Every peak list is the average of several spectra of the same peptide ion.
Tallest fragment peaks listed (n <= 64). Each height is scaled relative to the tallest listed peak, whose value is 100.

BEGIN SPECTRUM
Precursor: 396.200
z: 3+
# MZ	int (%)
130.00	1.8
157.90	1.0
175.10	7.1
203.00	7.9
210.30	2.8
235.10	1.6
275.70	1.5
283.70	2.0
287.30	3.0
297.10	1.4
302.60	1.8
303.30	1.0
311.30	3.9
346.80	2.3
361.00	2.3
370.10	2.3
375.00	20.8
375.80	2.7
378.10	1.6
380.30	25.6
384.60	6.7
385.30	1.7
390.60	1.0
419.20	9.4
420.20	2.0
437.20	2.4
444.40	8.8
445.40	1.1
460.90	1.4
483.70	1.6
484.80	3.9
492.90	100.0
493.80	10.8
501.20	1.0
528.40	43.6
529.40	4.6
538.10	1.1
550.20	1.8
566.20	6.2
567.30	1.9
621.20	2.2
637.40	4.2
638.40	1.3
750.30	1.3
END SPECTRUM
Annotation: {"b2": 203.00, "b6^2+": 311.30, "b7^2+": 384.60, "y3": 419.20, "y3 isotope": 420.20, "b4": 437.20, "y7^2+": 444.40, "y8^2+": 492.90, "y9^2+": 528.40, "y4": 566.20, "y4 isotope": 567.30, "b6": 621.20, "y5": 637.40, "y5 isotope": 638.40}
Sequences that fit: {"MAPHIAFPM(ox)R": 0.99}
Modifications: oxidation on M9; Calculated mass: 1185.5787 Da; Share of listed intensity explained: 64%; Cleavages seen: 7 of 9; From protein: Aerobic glycerol-3-phosphate dehydrogenase (glpD, P13035); Location: 77-86; Protein's organism: Escherichia coli

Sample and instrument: This sample is of Escherichia coli origin. Fragmentation = CID. Fragment tolerance: 0.5 m/z.